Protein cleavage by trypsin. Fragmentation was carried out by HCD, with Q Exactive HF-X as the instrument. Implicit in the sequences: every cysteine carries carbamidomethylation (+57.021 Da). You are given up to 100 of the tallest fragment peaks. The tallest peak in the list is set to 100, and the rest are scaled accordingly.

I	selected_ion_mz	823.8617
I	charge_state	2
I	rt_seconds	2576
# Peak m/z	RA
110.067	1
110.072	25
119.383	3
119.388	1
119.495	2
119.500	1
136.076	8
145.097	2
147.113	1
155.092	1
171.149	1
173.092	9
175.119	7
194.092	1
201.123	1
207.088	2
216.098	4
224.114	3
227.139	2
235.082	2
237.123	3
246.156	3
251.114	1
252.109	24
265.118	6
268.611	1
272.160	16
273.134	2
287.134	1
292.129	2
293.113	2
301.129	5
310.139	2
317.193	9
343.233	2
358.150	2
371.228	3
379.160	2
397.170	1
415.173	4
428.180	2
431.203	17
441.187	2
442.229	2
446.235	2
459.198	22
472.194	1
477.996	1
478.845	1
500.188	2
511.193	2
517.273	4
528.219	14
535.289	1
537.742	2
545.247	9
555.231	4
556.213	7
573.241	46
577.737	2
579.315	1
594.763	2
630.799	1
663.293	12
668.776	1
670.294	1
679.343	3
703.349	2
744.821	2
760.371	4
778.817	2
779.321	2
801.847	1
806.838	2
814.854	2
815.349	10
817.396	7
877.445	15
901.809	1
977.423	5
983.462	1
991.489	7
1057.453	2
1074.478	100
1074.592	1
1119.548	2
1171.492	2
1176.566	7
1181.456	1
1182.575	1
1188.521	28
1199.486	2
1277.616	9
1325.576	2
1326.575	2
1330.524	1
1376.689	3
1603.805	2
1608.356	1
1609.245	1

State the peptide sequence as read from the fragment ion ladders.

The precursor m/z of 823.8617 at charge 2+ translates to a neutral mass of 1645.709 Da.

y series | from C-terminus | start H2O + H+ (19.018):
y1 175.119: +156.101 = R
y2 246.156: +71.037 = A
y3 317.193: +71.037 = A
y4 446.235: +129.042 = E
y5 517.273: +71.038 = A
y6 703.349: +186.076 = W
y7 760.371: +57.022 = G
y8 817.396: +57.025 = G
y9 977.423: +160.027 = C(+57.02)
y10 1074.478: +97.055 = P
y11 1188.521: +114.043 = N
y12 1325.576: +137.055 = H
Step from the last y ion to MH+: 321.14 = an unread stretch

b-ion series, N-terminus onward, starting at 1.007 (a proton):
b ion 459.198: +458.191 = an unread stretch
b ion 573.241: +114.043 = N
b ion 670.294: +97.053 = P
b ion 1330.524: +660.230 = an unread stretch
Whole peptide (MH+, less water) minus the last b ion: 298.18 = an unread stretch

What the steps support is (321.14 Da)HNPCGGWAEAAR; they leave the rest open.

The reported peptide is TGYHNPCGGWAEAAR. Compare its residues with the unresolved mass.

Gap 321.14 -> TGY (321.132)
Calculated mass 1645.706 Da; observed 1645.709 Da.

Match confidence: secure, 99%
Peak annotations:
110.072	imm H
136.076	imm Y
175.119	y1
224.114	HN-CO internal
246.156	y2
252.109	HN internal
273.134	YH-CO internal
301.129	YH internal
317.193	y3
358.150	GYH internal
415.173	YHN internal
431.203	a4
441.187	b4-H2O
446.235	y4
459.198	b4
472.194	GYHN internal
517.273	y5
537.742	y10++
545.247	a5
555.231	b5-H2O
556.213	b5-NH3
573.241	b5
594.763	y11++
663.293	y12++
670.294	b6
703.349	y6
744.821	y13++
760.371	y7
814.854	parent-H2O++
815.349	parent-NH3++
817.396	y8
977.423	y9
1057.453	y10-NH3
1074.478	y10
1171.492	y11-NH3
1188.521	y11
1325.576	y12
1326.575	y12 isotope
1330.524	b12